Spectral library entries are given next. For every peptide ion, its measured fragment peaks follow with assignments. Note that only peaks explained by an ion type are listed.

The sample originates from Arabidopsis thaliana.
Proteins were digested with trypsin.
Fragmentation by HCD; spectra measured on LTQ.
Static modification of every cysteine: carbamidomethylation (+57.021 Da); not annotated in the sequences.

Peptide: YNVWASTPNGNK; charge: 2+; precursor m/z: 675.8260
129.102 | 146 [y1-H2O]
130.086 | 42 [y1-NH3]
136.075 | 409 [immonium Y]
147.112 | 97 [y1]
159.091 | 95 [immonium W]
186.123 | 41 [internal-NV-CO]
212.102 | 31 [internal-PN]
214.119 | 37 [internal-NV]
250.118 | 69 [a2]
261.086 | 112 [b2-NH3]
278.113 | 1000 [b2]
318.180 | 38 [y3]
359.171 | 41 [b3-H2O]
377.181 | 212 [b3]
383.168 | 37 [internal-PNGN]
512.247 | 88 [y5-NH3]
529.272 | 340 [y5]
563.265 | 35 [b4]
630.321 | 71 [y6]
717.352 | 202 [y7]
788.388 | 306 [y8]
957.445 | 38 [y9-NH3]
974.467 | 301 [y9]
1073.533 | 83 [y10]
Probability: 0.99

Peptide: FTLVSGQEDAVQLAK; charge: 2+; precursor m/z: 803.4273
101.071 | 93 [immonium Q]
120.081 | 299 [immonium F]
129.102 | 235 [y1-H2O]
130.086 | 99 [y1-NH3]
147.113 | 238 [y1]
159.112 | 87 [internal-VS-CO]
185.164 | 342 [internal-LV-CO]
187.107 | 106 [internal-VS]
200.139 | 77 [y2-H2O]
201.122 | 68 [y2-NH3]
213.159 | 176 [internal-LV]
215.138 | 147 [internal-TL]
218.150 | 174 [y2]
221.128 | 209 [a2]
228.133 | 116 [internal-VQ]
231.113 | 548 [b2-H2O]
249.123 | 364 [b2]
299.173 | 76 [internal-AVQ]
331.233 | 102 [y3]
344.196 | 1000 [b3-H2O]
362.206 | 288 [b3]
433.279 | 125 [a4]
459.292 | 207 [y4]
461.275 | 68 [b4]
558.358 | 91 [y5]
629.396 | 99 [y6]
744.425 | 112 [y7]
873.461 | 162 [y8]
1058.543 | 278 [y10]
1145.578 | 765 [y11]
1244.650 | 180 [y12]
Probability: 0.99

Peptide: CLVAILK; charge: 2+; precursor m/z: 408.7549
129.102 | 578 [y1-H2O]
130.086 | 319 [y1-NH3]
133.043 | 267 [a1]
147.113 | 690 [y1]
246.127 | 1000 [a2]
260.196 | 537 [y2]
274.122 | 254 [b2]
373.193 | 93 [b3]
373.280 | 219 [y3]
444.317 | 248 [y4]
543.385 | 469 [y5]
656.471 | 107 [y6]
Probability: 0.99